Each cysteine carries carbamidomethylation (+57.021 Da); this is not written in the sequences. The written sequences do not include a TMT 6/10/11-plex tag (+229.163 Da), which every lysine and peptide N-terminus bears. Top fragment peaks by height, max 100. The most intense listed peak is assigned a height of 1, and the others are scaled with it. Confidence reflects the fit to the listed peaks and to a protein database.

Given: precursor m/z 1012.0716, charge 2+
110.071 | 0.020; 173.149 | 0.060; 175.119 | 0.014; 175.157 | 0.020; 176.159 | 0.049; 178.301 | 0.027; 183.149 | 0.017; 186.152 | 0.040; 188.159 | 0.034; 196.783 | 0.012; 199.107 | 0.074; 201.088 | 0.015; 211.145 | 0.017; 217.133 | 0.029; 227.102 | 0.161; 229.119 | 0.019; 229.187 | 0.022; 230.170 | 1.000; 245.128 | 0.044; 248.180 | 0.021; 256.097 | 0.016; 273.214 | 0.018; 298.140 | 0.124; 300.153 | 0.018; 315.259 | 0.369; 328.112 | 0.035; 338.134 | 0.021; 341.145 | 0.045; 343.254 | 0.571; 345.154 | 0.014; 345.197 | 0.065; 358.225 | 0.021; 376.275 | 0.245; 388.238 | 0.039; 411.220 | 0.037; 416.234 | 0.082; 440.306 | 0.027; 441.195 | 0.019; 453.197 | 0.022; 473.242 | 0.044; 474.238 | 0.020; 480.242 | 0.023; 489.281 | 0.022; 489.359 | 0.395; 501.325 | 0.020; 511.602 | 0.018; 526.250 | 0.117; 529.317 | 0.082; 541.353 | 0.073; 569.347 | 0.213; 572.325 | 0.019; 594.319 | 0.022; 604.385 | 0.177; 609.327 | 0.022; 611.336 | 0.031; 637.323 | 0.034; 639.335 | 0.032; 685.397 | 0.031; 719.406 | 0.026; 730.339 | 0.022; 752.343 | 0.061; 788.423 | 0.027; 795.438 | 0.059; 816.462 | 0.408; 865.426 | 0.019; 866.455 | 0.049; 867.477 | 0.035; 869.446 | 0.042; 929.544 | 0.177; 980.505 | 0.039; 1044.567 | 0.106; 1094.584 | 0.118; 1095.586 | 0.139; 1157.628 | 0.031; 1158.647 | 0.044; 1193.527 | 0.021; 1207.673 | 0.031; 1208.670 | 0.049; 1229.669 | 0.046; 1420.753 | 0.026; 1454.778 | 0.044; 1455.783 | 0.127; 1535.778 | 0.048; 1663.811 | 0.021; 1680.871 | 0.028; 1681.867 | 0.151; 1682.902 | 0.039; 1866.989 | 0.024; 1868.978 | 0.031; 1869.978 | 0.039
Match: LPEPEALDLPDDLK
Est. probability: 0.99
Calculated monoisotopic mass: 2022.1291 Da; Precursor mass error: -0.2 ppm; Matched intensity: 70%; Cleavages seen: 11 of 13; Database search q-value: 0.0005; From protein: Midasin (Mdn1, A2ANY6); Species: Mus musculus; Precursor neutral mass: 2022.129 Da; Order taken from the database: P4-E5, A6-L7
Marked peaks:
- y1, 376.28
- y2, 489.36
- y3, 604.39
- y4, 719.41
- y5, 816.46
- y6, 929.54
- y7, 1044.57
- y11, 1454.78
- y13, 1680.87
- b1, 343.25
- b2, 440.31
- b3, 569.35
- b5, 795.44
- b8, 1094.58
- b9, 1207.67
- a1, 315.26
- a3, 541.35
- int LP-CO, 183.15
- int PE-CO, 199.11
- int LP, 211.15
- int PE, 227.10
- int LD, 229.12
- int PEA, 298.14
- int ALD, 300.15
- int PDD, 328.11
- int PEAL, 411.22
- int DLPD, 441.20
- int PEPE, 453.20
- int PEALD, 526.25
- int PEALDL, 639.34
- cleaved tag, 230.17
- b8 isotope, 1095.59

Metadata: Organisms in this study: Homo sapiens and Mus musculus. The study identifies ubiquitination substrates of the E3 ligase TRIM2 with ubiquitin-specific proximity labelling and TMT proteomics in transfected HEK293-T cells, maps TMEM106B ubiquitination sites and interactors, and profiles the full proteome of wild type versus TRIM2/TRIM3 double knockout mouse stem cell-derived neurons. Conditions of this sample: method: TMT isobaric labelling, high pH reversed-phase fractionation, nanoLC-MS/MS DDA; fraction: fraction 10. Protein cleavage by trypsin. Ions fragmented via HCD.